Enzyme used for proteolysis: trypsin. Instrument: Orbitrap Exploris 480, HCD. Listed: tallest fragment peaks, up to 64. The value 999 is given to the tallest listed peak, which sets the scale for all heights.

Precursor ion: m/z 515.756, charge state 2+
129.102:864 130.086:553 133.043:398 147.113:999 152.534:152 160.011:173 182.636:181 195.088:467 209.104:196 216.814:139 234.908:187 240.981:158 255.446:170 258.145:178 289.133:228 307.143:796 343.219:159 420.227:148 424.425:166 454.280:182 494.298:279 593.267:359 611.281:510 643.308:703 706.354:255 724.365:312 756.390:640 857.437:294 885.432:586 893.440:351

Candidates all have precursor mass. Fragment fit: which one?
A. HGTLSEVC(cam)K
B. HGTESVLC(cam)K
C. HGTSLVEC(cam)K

HGTESVLC(cam)K, option B.

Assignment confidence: highly likely
Peak labels: 147.11 y1 | 129.10 y1-H2O | 307.14 y2 | 130.09 y1-NH3 | 611.28 b6 | 195.09 b2 | 133.04 imm C(cam) | 593.27 b6-H2O | 893.44 y8 | 724.37 b7 | 706.35 b7-H2O | 289.13 y2-H2O | 420.23 y3